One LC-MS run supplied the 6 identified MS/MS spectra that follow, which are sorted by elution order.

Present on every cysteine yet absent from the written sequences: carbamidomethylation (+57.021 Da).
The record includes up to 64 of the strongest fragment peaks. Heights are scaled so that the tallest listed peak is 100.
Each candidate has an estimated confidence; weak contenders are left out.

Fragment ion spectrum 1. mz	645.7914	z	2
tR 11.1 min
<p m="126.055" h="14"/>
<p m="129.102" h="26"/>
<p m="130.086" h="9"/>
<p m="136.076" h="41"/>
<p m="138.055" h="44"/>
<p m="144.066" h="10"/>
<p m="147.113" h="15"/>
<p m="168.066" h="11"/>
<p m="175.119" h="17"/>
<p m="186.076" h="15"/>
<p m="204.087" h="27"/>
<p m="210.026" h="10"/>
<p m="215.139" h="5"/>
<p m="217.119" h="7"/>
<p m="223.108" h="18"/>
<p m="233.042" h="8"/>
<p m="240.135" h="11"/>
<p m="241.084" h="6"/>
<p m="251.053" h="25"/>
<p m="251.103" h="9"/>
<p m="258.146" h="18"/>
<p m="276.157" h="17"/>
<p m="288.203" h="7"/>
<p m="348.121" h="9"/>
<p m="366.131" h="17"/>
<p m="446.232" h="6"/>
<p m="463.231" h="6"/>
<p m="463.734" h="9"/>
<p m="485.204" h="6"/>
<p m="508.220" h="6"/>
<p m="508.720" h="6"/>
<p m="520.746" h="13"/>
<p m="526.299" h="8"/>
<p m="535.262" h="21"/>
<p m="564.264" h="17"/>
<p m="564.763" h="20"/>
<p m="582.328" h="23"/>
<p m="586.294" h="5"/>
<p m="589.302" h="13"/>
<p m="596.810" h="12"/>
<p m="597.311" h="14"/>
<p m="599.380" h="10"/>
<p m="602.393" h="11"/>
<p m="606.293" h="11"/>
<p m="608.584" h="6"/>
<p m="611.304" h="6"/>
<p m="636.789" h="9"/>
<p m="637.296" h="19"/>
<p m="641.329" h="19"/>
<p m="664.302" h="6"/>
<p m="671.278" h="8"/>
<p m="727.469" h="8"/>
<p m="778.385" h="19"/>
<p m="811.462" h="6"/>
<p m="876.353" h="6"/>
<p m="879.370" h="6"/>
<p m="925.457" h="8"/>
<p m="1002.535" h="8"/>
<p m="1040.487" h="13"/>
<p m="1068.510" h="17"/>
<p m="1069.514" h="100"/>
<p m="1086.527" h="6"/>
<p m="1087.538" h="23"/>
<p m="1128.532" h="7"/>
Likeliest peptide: YSDFHDLHEK, probability 0.99
Identified fragments: 129.102 (y1-H2O), 130.086 (y1-NH3), 136.076 (immonium Y), 147.113 (y1), 223.108 (a2), 251.103 (b2), 258.146 (y2-H2O), 276.157 (y2), 348.121 (b3-H2O), 366.131 (b3), 463.231 (y7^2+), 508.220 (b8^2+), 508.720 (b8^2+ M+1), 520.746 (y8^2+), 526.299 (y4), 564.264 (y9^2+), 564.763 (y9^2+ M+1), 636.789 (prec-H2O^2+), 641.329 (y5), 778.385 (y6), 925.457 (y7), 1040.487 (y8)

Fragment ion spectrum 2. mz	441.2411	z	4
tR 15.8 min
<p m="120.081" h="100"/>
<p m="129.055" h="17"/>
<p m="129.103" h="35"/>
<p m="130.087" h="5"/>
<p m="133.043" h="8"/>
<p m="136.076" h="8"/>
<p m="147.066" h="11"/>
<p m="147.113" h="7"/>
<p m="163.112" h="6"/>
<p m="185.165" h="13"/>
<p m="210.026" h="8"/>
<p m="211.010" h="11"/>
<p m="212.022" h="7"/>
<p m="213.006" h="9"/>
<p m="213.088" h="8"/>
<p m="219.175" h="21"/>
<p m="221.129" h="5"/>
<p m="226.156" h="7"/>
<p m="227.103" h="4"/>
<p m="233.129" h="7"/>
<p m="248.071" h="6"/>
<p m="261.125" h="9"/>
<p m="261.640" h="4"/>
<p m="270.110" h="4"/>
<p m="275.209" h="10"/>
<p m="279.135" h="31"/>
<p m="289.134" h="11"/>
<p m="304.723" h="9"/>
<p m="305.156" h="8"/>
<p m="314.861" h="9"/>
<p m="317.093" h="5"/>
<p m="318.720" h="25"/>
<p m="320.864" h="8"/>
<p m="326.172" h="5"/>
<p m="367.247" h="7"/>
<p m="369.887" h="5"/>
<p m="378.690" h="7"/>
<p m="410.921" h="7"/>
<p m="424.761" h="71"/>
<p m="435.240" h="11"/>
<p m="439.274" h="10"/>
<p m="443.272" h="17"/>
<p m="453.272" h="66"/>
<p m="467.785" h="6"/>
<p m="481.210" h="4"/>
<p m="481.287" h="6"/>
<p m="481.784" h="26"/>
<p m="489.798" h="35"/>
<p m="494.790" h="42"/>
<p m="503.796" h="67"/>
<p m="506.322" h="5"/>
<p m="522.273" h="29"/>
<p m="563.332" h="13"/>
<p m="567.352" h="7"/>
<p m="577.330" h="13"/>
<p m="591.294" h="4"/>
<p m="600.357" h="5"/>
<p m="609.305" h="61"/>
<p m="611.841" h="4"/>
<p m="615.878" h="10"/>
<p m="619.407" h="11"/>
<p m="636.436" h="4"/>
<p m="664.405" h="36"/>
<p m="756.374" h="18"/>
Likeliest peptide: RRPLLPDGTFSSCKK, probability 0.99
Identified fragments: 120.081 (immonium F), 129.103 (y1-H2O), 130.087 (y1-NH3), 133.043 (immonium C(cam)), 147.113 (y1), 213.088 (internal PD), 248.071 (internal SC), 261.640 (y4^2+), 270.110 (internal PDG), 275.209 (y2), 289.134 (internal CK), 305.156 (y5^2+), 318.720 (b5^2+), 326.172 (internal LPD), 367.247 (b6^2+), 378.690 (y6^2+), 424.761 (b7^2+), 435.240 (y3), 453.272 (b8^2+), 494.790 (b9-H2O^2+), 503.796 (b9^2+), 506.322 (b4-NH3), 522.273 (y4), 577.330 (b10^2+), 591.294 (y5-H2O), 609.305 (y5), 611.841 (b11-H2O^2+), 619.407 (b5-NH3), 636.436 (b5), 756.374 (y6)

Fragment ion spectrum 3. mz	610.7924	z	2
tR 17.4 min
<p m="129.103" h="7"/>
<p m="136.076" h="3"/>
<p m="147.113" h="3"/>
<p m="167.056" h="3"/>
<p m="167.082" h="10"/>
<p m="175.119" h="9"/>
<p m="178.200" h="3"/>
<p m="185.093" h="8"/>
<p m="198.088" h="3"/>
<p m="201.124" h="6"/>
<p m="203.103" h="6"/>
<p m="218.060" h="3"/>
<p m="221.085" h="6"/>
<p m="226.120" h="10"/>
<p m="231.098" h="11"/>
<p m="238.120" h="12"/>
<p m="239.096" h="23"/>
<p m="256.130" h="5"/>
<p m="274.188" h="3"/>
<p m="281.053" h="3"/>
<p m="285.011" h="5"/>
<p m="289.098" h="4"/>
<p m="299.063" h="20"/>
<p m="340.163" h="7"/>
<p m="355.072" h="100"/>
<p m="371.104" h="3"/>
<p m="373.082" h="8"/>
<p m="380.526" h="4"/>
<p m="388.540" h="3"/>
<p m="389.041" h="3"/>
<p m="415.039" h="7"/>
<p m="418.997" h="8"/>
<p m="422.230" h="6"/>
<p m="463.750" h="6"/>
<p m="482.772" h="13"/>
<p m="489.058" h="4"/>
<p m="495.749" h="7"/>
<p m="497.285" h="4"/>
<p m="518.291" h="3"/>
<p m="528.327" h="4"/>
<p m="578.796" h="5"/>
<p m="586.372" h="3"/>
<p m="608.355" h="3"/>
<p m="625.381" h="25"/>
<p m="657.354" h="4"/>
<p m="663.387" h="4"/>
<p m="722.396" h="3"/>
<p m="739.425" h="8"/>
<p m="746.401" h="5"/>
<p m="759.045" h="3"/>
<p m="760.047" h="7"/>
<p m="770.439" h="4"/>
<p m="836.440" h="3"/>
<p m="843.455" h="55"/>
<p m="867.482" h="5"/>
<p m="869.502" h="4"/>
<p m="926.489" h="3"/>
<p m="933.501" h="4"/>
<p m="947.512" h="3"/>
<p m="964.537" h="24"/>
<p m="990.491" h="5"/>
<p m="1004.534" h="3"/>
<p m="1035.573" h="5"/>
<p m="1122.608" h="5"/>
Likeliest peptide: TEM[+15.9949]PCQALVR, probability 0.99
Identified fragments: 175.119 (y1), 203.103 (a2), 231.098 (b2), 274.188 (y2), 422.230 (y7^2+), 463.750 (y8-CH4SO^2+), 495.749 (y8^2+), 578.796 (prec-CH4SO^2+), 586.372 (y5), 746.401 (y6), 843.455 (y7), 926.489 (y8-CH4SO), 990.491 (y8)

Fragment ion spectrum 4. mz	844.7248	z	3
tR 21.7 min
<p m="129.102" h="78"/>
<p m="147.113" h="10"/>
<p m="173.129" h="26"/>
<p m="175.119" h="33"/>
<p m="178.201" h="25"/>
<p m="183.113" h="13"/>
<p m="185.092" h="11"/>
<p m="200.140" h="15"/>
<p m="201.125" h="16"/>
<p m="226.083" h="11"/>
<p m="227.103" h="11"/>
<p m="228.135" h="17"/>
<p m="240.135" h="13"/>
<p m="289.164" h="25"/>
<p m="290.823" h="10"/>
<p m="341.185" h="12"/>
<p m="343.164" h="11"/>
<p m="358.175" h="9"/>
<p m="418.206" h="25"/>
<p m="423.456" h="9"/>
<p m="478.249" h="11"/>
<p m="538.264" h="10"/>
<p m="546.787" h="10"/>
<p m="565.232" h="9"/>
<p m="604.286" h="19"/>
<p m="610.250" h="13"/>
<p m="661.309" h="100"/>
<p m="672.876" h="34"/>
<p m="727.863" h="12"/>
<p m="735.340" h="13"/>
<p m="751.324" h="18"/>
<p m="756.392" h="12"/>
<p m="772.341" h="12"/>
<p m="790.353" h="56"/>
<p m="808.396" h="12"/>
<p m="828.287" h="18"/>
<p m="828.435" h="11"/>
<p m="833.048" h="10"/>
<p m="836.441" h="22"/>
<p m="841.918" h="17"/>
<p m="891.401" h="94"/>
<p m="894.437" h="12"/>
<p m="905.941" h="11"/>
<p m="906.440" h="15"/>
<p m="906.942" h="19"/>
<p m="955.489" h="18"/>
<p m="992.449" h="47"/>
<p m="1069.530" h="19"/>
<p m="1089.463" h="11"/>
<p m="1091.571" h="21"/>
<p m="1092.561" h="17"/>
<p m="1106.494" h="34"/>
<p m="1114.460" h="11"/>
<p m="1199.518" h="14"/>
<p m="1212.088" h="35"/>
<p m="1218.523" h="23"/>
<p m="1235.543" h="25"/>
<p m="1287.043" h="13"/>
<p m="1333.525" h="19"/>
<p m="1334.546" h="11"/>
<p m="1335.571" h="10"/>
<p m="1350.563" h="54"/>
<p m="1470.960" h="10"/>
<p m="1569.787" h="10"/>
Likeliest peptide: IKNSPSEAQNLDENTTEGWENR, probability 0.98
Identified fragments: 175.119 (y1), 185.092 (internal SP), 200.140 (internal NL-CO), 228.135 (internal NL), 289.164 (y2), 343.164 (internal NLD), 418.206 (y3), 478.249 (b9^2+), 604.286 (y4), 661.309 (y5), 756.392 (b7), 772.341 (y6-H2O), 790.353 (y6), 891.401 (y7), 955.489 (b9), 992.449 (y8), 1069.530 (b10), 1089.463 (y9-NH3), 1106.494 (y9), 1235.543 (y10), 1333.525 (y11-NH3), 1350.563 (y11)

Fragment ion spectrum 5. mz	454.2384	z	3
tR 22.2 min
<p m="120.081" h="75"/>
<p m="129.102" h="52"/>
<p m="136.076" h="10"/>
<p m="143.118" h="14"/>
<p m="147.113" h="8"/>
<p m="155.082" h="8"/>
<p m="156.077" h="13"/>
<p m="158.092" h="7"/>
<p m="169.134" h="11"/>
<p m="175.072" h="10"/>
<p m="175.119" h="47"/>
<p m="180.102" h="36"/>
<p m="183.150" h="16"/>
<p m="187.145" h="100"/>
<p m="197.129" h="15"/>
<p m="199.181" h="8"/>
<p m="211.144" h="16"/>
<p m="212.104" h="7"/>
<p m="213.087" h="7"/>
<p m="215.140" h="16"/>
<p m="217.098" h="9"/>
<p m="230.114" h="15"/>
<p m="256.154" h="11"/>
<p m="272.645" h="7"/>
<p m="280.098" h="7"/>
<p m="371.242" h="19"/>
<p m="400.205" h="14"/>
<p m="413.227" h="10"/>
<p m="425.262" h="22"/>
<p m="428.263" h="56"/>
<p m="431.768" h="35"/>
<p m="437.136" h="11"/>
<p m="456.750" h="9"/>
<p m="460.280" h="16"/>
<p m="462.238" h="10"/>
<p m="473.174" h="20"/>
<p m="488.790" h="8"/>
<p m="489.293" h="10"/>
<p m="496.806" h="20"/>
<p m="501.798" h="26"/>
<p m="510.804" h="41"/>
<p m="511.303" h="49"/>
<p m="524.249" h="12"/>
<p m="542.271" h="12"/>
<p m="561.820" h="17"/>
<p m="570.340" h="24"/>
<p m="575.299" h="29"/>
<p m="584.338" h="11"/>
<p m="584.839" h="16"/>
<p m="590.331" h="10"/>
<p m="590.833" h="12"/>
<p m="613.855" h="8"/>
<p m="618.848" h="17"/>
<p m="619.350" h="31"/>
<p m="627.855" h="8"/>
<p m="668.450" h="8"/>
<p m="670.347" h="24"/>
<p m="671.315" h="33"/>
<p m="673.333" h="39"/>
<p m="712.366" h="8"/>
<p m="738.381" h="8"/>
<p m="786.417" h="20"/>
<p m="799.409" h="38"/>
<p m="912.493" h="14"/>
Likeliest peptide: KGEFPGGLM[+15.9949]GPVR, probability 0.99
Identified fragments: 120.081 (immonium F), 158.092 (y1-NH3), 175.119 (y1), 212.104 (internal PGG), 371.242 (y3), 428.263 (y4), 462.238 (b4), 511.303 (y5-CH4SO), 575.299 (y5), 673.333 (b7), 786.417 (b8)

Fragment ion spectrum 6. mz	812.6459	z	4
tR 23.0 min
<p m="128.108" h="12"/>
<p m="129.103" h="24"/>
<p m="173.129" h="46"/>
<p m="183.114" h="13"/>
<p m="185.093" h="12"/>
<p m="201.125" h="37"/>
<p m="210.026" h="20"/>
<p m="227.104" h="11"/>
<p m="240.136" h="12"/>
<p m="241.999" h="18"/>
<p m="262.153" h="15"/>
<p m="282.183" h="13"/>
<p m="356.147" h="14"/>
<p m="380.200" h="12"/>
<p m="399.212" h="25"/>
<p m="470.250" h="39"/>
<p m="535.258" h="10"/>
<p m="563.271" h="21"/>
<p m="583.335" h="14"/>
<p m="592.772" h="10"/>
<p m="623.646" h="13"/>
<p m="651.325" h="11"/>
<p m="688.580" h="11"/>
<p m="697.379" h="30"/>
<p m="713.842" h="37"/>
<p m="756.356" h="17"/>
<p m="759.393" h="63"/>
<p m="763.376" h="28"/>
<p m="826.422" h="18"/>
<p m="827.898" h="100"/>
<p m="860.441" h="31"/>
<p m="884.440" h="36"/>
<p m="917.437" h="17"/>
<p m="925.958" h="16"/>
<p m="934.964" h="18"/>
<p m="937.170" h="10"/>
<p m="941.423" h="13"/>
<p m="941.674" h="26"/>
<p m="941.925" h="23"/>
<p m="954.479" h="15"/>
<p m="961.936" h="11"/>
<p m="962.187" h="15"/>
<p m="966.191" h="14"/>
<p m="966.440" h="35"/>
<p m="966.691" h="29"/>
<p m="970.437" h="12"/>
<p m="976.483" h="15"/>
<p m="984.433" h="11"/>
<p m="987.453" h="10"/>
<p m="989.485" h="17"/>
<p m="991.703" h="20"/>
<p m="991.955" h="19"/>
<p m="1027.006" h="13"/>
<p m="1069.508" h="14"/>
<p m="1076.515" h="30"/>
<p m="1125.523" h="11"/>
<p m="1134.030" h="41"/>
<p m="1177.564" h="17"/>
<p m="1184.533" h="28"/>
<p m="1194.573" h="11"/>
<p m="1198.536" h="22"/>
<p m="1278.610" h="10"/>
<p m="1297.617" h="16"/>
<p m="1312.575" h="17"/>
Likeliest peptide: RRDQPLEQSNSDVEITTTTSETPVGEETK, probability 0.90
Identified fragments: 129.103 (y1-H2O), 380.200 (y7^2+), 563.271 (y5), 623.646 (b16^3+), 713.842 (b12^2+), 759.393 (y7), 763.376 (b13^2+), 827.898 (b14^2+), 860.441 (y8), 884.440 (b15^2+), 925.958 (b16-H2O^2+), 934.964 (b16^2+), 976.483 (b17-H2O^2+), 989.485 (y9), 1027.006 (b18-H2O^2+), 1069.508 (y20^2+), 1076.515 (y10), 1177.564 (y11), 1194.573 (b21^2+), 1278.610 (y12)

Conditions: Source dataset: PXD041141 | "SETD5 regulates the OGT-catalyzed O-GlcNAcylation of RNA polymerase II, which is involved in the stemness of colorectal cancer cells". Species: Homo sapiens. Anti-FLAG immunoprecipitation of SETD5, SDS-PAGE band excision, in-gel tryptic digestion; nanoLC C18 on an Orbitrap Fusion Lumos with HCD and oxonium-ion-triggered EThcD, data-dependent acquisition. Conditions of this sample: strain: HEK293T; material: cells, anti-FLAG immunoprecipitate (SETD5 gel band); genotype: Flag-SETD5 and OGT overexpression; treatment: Thiamet-G (OGA inhibitor); extract: anti-FLAG immunoprecipitation, in-gel tryptic digest. Proteolytic enzyme: trypsin. Acquired on Orbitrap Fusion Lumos with HCD.